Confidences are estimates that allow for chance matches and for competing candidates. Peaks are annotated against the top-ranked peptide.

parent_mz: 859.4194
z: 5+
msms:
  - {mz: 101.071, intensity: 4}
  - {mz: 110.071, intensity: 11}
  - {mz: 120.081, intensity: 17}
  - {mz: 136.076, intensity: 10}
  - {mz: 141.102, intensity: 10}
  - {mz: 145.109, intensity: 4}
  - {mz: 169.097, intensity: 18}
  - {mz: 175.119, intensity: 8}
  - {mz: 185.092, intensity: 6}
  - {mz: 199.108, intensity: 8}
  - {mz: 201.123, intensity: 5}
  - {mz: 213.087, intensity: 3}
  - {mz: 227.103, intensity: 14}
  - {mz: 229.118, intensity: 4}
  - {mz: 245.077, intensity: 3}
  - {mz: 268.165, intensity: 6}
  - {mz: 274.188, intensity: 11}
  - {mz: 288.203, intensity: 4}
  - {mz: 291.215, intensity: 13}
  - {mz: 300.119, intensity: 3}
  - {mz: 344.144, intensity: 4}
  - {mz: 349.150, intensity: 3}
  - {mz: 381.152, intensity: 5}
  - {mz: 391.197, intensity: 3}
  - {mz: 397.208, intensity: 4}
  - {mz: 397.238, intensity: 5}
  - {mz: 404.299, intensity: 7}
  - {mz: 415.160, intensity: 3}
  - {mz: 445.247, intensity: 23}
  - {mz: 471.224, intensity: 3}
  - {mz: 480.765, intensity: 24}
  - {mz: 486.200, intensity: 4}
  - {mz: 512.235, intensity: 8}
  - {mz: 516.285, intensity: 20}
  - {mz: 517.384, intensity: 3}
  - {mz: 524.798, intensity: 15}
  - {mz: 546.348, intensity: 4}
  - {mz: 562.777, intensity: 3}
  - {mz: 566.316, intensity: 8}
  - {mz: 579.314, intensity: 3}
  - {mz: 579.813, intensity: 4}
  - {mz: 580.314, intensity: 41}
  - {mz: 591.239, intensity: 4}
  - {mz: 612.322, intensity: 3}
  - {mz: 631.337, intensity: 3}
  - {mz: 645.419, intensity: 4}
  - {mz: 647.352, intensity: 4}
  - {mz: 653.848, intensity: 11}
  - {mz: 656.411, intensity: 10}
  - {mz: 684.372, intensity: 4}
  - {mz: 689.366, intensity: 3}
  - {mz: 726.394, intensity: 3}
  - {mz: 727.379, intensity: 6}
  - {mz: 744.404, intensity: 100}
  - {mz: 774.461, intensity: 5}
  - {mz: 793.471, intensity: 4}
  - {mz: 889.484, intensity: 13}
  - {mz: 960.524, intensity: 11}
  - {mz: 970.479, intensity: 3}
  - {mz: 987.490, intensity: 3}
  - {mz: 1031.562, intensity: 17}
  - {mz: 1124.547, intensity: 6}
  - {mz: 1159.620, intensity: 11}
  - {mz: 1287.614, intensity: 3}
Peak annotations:
m/z 744.404: y6
m/z 580.314: b8(2+)
m/z 480.765: b6(2+)
m/z 445.247: b5(2+)
m/z 516.285: b7(2+)
m/z 169.097: internal-PA
m/z 120.081: imm. F
m/z 1031.562: b7
m/z 227.103: internal-PE
m/z 889.484: b5
m/z 1159.620: b8
m/z 960.524: b6
m/z 274.188: y2
m/z 653.848: b9(2+)
m/z 110.071: imm. H
m/z 141.102: internal-PA-CO
m/z 136.076: imm. Y
m/z 512.235: internal-PAVED
m/z 199.108: internal-PE-CO
m/z 175.119: y1
m/z 1124.547: y9
m/z 185.092: internal-DP-CO
m/z 727.379: y6-NH3
m/z 268.165: internal-PAV
m/z 201.123: internal-EV-CO
m/z 381.152: internal-HQD
m/z 774.461: b4
m/z 145.109: cleaved tag
m/z 229.118: internal-EV
m/z 101.071: imm. Q
m/z 397.208: internal-EPAV
m/z 647.352: y5
m/z 546.348: b2
m/z 344.144: internal-VED
m/z 645.419: b3
m/z 1287.614: y10
m/z 689.366: b10(2+)
m/z 987.490: y8
m/z 391.197: internal-NYL
m/z 349.150: internal-ANY
m/z 471.224: internal-PPFE
m/z 562.777: y9(2+)
m/z 213.087: internal-DP
m/z 245.077: internal-ED
m/z 726.394: y6-H2O
Interpretation: [+144.1021]-K[+144.1021]EVEDAAQFATTDPEPAVEDIANYLYHQDPPFEVR [90%]
Formula: C187[13C]6H286N46[15N]2O63 | Intensity explained: 83% | Cleavages seen: 16 of 34 | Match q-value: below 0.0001 | Measured neutral mass: 4292.061 Da | Stretches of unproven order: K1-E2, T11-L25, Q28-D29, P31-E33

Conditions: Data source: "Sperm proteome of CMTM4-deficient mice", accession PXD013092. Sample from Mus musculus. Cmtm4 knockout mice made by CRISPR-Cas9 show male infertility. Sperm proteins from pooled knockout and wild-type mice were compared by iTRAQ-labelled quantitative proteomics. The sample: material: sperm; itraq mix: Cmtm4 knockout and wild type. The peptides come from proteins digested with trypsin. The mass spectrometer was Q Exactive.